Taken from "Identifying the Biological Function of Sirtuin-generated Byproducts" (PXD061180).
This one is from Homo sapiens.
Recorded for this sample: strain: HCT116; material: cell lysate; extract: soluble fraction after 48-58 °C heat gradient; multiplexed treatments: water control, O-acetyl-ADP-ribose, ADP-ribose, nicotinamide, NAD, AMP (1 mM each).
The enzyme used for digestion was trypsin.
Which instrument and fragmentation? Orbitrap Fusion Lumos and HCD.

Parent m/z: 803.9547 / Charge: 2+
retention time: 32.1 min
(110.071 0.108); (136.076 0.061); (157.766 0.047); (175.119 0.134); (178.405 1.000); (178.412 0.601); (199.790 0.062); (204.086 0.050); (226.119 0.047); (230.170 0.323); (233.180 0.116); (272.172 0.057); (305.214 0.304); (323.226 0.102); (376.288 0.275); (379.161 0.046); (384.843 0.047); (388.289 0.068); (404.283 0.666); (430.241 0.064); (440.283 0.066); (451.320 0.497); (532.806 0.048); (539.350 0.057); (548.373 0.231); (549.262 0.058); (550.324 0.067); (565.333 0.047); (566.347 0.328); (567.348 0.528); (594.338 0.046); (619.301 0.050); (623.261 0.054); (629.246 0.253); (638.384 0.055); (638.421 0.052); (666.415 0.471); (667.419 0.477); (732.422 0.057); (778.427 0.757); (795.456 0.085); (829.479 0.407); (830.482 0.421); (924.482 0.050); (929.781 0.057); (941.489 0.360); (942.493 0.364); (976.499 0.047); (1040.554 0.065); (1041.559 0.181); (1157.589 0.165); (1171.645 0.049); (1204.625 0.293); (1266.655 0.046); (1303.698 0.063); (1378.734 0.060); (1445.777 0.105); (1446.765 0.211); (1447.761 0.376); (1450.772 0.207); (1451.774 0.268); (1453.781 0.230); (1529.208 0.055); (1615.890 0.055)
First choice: (tmtpro)-VYVYPDDK(tmtpro), probability 0.99
Mods: a TMTpro tag on the N-terminus and a TMTpro tag on K8 | Elemental formula: C63[13C]14H117N11[15N]4O21 | Precursor error: +3.0 ppm | Explained intensity: 46% | Backbone bonds with an ion: 6 of 7 | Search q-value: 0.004 | Species: Homo sapiens | Measured neutral mass: 1605.895 Da | Termini: one end was not made by the enzyme | Order not fixed by the main ion series: P5-D6
Ion assignments: 136.076 [imm Y], 305.214 [tag ion], 376.288 [a1], 404.283 [b1], 451.320 [y1], 539.350 [a2], 566.347 [y2], 567.348 [b2], 638.421 [a3], 666.415 [b3], 778.427 [y4], 829.479 [b4], 830.482 [b4 isotope], 941.489 [y5], 942.493 [y5 isotope], 1040.554 [y6], 1041.559 [b6]